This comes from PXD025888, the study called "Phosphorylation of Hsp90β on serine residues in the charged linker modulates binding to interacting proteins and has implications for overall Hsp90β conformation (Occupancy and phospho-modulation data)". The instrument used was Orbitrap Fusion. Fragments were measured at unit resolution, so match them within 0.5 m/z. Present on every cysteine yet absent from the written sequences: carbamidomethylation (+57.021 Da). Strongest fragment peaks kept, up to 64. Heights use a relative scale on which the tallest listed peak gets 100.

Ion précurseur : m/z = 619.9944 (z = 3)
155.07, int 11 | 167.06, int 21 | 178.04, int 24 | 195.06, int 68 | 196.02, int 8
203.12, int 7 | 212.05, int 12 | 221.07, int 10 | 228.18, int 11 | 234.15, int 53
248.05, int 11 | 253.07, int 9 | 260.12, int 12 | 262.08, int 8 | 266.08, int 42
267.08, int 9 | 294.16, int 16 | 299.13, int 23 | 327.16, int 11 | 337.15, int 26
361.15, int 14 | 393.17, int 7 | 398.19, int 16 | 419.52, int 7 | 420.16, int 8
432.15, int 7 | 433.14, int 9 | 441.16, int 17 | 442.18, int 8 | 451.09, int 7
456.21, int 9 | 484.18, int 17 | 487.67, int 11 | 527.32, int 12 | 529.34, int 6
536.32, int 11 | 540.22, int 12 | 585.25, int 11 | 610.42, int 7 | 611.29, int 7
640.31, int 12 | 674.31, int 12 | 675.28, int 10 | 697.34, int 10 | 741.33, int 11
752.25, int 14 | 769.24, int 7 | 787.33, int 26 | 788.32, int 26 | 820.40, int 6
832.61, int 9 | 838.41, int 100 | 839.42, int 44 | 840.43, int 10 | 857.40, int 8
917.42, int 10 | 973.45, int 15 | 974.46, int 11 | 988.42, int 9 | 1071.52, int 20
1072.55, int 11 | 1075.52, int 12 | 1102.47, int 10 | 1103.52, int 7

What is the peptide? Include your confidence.
GHAAFTSDPK[+8.0142]PTIEVSGK[+8.0142]
Assignment confidence: 99%
Runners-up: none close

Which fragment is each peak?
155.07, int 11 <y_1> | 167.06, int 21 <a_2> | 178.04, int 24 <none> | 195.06, int 68 <b_2> | 196.02, int 8 <none>
203.12, int 7 <none> | 212.05, int 12 <y_2> | 221.07, int 10 <none> | 228.18, int 11 <none> | 234.15, int 53 <none>
248.05, int 11 <b_3-H2O> | 253.07, int 9 <none> | 260.12, int 12 <none> | 262.08, int 8 <none> | 266.08, int 42 <b_3>
267.08, int 9 <none> | 294.16, int 16 <none> | 299.13, int 23 <y_3> | 327.16, int 11 <none> | 337.15, int 26 <b_4>
361.15, int 14 <none> | 393.17, int 7 <none> | 398.19, int 16 <y_4> | 419.52, int 7 <none> | 420.16, int 8 <none>
432.15, int 7 <none> | 433.14, int 9 <none> | 441.16, int 17 <none> | 442.18, int 8 <none> | 451.09, int 7 <none>
456.21, int 9 <a_5> | 484.18, int 17 <b_5> | 487.67, int 11 <y_9^2+ or b_14^3+> | 527.32, int 12 <y_5> | 529.34, int 6 <none>
536.32, int 11 <y_10^2+> | 540.22, int 12 <none> | 585.25, int 11 <b_6> | 610.42, int 7 <none> | 611.29, int 7 <none>
640.31, int 12 <y_6> | 674.31, int 12 <none> | 675.28, int 10 <none> | 697.34, int 10 <none> | 741.33, int 11 <y_7>
752.25, int 14 <none> | 769.24, int 7 <b_8-H2O> | 787.33, int 26 <b_8> | 788.32, int 26 <none> | 820.40, int 6 <y_8-H2O>
832.61, int 9 <y_16^2+> | 838.41, int 100 <y_8> | 839.42, int 44 <y_8 isotope> | 840.43, int 10 <none> | 857.40, int 8 <none>
917.42, int 10 <none> | 973.45, int 15 <none> | 974.46, int 11 <none> | 988.42, int 9 <none> | 1071.52, int 20 <y_10>
1072.55, int 11 <y_10 isotope> | 1075.52, int 12 <none> | 1102.47, int 10 <none> | 1103.52, int 7 <none>

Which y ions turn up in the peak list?
y1, y2, y3, y4, y5, y6, y7, y8, y10 and y16.

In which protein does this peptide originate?
Glutathione reductase, mitochondrial (GSR, P00390), residues 172 to 189.

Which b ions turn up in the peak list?
b2, b3, b4, b5, b6 and b8.